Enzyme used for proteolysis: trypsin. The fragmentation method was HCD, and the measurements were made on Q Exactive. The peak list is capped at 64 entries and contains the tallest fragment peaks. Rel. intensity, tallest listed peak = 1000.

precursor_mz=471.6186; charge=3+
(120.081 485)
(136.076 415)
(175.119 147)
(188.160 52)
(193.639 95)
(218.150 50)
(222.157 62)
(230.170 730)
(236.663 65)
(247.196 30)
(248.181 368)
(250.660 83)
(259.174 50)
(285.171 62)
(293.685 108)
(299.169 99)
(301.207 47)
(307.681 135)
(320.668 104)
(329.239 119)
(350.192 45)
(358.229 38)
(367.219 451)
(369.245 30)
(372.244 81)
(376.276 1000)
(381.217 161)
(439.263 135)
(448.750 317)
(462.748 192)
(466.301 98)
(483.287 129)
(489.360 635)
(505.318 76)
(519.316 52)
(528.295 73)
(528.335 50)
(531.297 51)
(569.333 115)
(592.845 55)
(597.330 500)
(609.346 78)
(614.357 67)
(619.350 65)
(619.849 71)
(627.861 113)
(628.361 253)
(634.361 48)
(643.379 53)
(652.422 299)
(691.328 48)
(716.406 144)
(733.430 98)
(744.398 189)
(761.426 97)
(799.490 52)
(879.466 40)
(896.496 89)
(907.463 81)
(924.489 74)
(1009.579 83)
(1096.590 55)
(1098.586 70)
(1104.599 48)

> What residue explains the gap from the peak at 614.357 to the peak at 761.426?
Taking the difference yields 147.069, in agreement with phenylalanine (F), residue mass 147.068.

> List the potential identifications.
(tmt)-RNNFYIK(tmt)
Match confidence: firm, 99%

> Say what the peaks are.
immonium F at 120.081; immonium Y at 136.076; b1++ at 193.639; intact tag at 230.170; b2++ at 250.660; b3-NH3++ at 299.169; b3++ at 307.681; y1+ at 376.276; b4++ at 381.217; b5++ at 462.748; b2-NH3+ at 483.287; y2+ at 489.360; b3-NH3+ at 597.330; b3+ at 614.357; y3+ at 652.422; a4+ at 733.430; b4-NH3+ at 744.398; b4+ at 761.426; y4+ at 799.490; a5+ at 896.496; b5-NH3+ at 907.463; b5+ at 924.489

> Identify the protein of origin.
Band 4.1-like protein 3 (EPB41L3, Q9Y2J2), residues 344 to 350.

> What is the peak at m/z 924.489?
The peak at m/z 924.489 belongs to b5+, i.e. the first 5 residues (RNNFY), charge 1+.